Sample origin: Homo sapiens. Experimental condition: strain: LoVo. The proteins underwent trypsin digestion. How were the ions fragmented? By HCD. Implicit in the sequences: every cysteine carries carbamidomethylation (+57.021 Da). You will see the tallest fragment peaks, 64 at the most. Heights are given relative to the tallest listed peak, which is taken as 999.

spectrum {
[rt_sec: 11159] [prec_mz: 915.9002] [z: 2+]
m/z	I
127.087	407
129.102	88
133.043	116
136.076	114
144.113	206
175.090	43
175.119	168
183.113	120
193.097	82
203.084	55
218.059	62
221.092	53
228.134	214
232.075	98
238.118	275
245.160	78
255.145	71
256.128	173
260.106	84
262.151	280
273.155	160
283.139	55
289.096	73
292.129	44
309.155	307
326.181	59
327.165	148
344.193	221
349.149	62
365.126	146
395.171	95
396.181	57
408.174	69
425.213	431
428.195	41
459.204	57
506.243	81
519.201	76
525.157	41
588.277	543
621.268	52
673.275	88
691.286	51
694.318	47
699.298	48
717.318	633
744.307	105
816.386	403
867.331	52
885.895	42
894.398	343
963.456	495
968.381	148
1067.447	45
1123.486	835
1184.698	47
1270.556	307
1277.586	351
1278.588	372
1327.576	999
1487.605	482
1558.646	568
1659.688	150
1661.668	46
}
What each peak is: 133.043 immonium C(cam); 136.076 immonium Y; 144.113 a1; 175.119 y1; 218.059 int CG; 232.075 int AC; 245.160 a2; 255.145 b2-H2O; 256.128 b2-NH3; 262.151 y2; 273.155 b2; 289.096 int ACG; 326.181 b3-H2O; 327.165 b3-NH3; 344.193 b3; 365.126 int CGF; 425.213 y3; 525.157 int CGFC; 588.277 y4; 691.286 b6-NH3; 717.318 y5; 744.307 y11++; 816.386 y6; 963.456 y7; 1123.486 y8; 1270.556 y9; 1327.576 y10; 1487.605 y11; 1558.646 y12; 1659.688 y13
Candidate peptides: {"[+43.0058]-KTACGFCFVEYYSR": "secure, 99%"}
Chemical formula: C81H115N21O24S2
Mass error: -0.4 ppm
Backbone bonds with an ion: 13 of 13
Protein match: Nuclear cap-binding protein subunit 2 (NCBP2, P52298)
Another precursor seems to contribute: AMGYQPLVTMDDAMER (2+), giving 203.084 b2; 260.106 b3; 621.268 y5; 867.331 y7; 968.381 y8; 1067.447 y9; 1277.586 y11